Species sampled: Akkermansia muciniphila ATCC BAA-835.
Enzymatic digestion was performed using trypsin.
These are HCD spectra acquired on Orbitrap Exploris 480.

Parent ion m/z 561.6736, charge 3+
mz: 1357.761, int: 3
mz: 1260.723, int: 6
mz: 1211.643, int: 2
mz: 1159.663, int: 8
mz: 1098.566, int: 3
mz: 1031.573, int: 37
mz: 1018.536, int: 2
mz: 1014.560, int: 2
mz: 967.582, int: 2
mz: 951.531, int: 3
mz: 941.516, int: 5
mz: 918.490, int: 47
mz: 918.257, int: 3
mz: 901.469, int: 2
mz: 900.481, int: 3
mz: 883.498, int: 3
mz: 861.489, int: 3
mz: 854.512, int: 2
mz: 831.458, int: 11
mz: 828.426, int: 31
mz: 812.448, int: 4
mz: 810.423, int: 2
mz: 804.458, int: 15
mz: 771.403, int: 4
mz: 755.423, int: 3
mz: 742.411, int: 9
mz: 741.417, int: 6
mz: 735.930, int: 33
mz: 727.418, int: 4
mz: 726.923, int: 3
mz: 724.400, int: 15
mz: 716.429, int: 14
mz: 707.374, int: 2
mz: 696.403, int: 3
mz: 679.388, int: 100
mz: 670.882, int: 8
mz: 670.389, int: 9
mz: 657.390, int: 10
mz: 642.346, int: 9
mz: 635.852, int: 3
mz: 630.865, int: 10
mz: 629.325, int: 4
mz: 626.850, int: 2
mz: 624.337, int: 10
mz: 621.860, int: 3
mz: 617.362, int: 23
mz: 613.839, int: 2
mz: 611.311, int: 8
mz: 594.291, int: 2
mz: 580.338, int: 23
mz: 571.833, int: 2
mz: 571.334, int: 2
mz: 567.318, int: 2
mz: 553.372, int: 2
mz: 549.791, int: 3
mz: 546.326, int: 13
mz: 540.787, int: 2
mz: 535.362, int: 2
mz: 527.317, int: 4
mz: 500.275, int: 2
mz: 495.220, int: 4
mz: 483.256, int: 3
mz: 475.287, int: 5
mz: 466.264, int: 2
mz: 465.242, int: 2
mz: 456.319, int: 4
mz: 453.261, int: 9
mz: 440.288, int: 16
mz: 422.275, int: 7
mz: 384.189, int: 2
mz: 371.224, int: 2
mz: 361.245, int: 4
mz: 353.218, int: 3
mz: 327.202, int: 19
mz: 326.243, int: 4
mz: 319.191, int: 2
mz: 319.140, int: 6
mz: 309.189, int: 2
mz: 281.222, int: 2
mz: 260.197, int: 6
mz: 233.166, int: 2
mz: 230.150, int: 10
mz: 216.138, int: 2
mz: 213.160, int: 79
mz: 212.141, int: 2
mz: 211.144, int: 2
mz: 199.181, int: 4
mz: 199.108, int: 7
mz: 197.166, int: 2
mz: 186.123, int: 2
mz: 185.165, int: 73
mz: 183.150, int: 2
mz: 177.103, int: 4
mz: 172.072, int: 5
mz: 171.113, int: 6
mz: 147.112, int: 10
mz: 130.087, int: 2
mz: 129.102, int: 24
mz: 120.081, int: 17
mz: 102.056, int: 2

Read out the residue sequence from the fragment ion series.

Charge 3+ and m/z 561.6736 put the neutral mass of the precursor at 1681.999 Da.

The y series is read from the C-terminus and starts from water plus a proton (19.018):
y1 147.112: +128.094 = K
y2 260.197: +113.085 = L/I
y3 361.245: +101.048 = T
y4 475.287: +114.042 = N
y5 546.326: +71.039 = A
y6 617.362: +71.036 = A
y7 716.429: +99.067 = V
y8 831.458: +115.029 = D
y9 918.490: +87.032 = S
y10 1031.573: +113.083 = L/I
y11 1159.663: +128.090 = K
y12 1260.723: +101.060 = T
y13 1357.761: +97.038 = P
What is left from the last y ion to MH+: 325.25 = a stretch that the mass alone does not identify

b series, read from the N-terminus, beginning at a proton (1.007):
b2 213.160: +212.153 = maybe L/I + V; order not shown
b3 326.243: +113.083 = L/I
b(n) 967.582: +641.339 = a stretch that the mass alone does not identify

Together the steps give <212.153>LPTKLSDVAANTLK, with each open stretch written as its mass. I and L are not distinguished.

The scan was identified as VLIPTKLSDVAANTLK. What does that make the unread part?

Gap 212.153 -> VL (212.152)
Calculated mass 1681.998 Da; observed 1681.999 Da.

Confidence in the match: 0.99
Labelled peaks: 679.388 [y13^2], 213.160 [b2], 185.165 [a2], 918.490 [y9], 1031.573 [y10], 735.930 [y14^2], 129.102 [y1-H2O], 580.338 [y11^2], 617.362 [y6], 327.202 [int(PTK)], 440.288 [int(IPTK)], 716.429 [y7], 546.326 [y5], 831.458 [y8], 147.112 [y1], 230.150 [int(TK)], 630.865 [y12^2], 453.261 [y13^3], 642.346 [int(PTKLSD)], 1159.663 [y11], 199.108 [int(PT)], 260.197 [y2], 171.113 [int(VA)], 1260.723 [y12], 475.287 [y4], 361.245 [y3], 727.418 [y14-NH3^2], 527.317 [int(PTKLS)], 326.243 [b3], 621.860 [y12-H2O^2], 900.481 [y9-H2O], 726.923 [y14-H2O^2], 1357.761 [y13], 967.582 [b9], 130.087 [y1-NH3], 901.469 [y9-NH3], 211.144 [int(IP)], 571.833 [y11-H2O^2 13C], 183.150 [int(IP-CO)], 212.141 [int(TK-H2O)], 571.334 [y11-H2O^2]
Likely co-fragmented peptide: ESGKVQIIGFGTFATK/3 at m/z 561.64, with 466.264 [y4], 624.337 [y6], 629.325 [b6], 742.411 [b7], 771.403 [y7], 828.426 [y8], 941.516 [y9]